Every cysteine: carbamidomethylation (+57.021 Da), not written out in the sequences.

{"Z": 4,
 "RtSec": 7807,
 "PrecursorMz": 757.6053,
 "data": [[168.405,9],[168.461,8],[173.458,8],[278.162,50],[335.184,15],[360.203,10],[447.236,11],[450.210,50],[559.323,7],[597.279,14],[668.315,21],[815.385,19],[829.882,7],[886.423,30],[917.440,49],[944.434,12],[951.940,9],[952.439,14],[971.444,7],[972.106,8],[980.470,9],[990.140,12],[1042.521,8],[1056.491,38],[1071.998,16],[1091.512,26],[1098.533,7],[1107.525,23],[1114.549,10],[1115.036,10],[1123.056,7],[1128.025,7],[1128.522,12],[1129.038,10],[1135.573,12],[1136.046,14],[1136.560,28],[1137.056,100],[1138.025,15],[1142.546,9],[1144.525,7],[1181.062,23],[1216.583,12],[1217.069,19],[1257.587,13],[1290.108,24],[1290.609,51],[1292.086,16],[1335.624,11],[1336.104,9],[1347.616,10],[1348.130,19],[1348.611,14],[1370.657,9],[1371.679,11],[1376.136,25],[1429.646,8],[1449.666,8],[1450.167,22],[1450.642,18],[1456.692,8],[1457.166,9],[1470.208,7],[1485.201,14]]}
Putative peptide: VGWSRPGCQPDLELGSDDRAFAFDGFK, probability 99%
Mods: only the fixed ones | Formula: C134H195N37O42S | Precursor error: -2.0 ppm | Explained intensity: 54% | Bond coverage: 17 of 26 | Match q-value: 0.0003 | Organism: Mus musculus | Neutral mass: 3026.392 Da
Fragment matches: 278.162: z2, 335.184: z3, 360.203: c3, 447.236: c4, 450.210: z4, 597.279: z5, 668.315: z6, 815.385: z7, 829.882: z15^2, 886.423: z8, 917.440: c8, 952.439: z25^3, 971.444: z26^3, 1042.521: z9, 1056.491: z19^2, 1071.998: c19^2, 1107.525: c20^2, 1142.546: c10, 1181.062: c21^2, 1216.583: c22^2, 1257.587: c11, 1290.108: c23^2, 1290.609: c23^2 iso1, 1347.616: c24^2, 1370.657: c12, 1376.136: c25^2, 1449.666: c26^2, 1450.167: c26^2 iso1

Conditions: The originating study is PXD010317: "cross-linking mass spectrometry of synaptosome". In terms of species, the sample is from Mus musculus. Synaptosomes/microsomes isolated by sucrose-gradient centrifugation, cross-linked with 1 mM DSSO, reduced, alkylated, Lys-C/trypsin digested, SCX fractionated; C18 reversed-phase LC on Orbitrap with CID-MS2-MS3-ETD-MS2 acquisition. Experimental condition: run type: fraction series; strain: C57BL/6; material: hippocampus; extract: synaptosome fraction; treatment: DSSO cross-linking; fraction: SCX fraction 17. Proteolysis was carried out with trypsin. Mass spectrometer: LTQ Orbitrap Elite. Fragmentation method: ETD.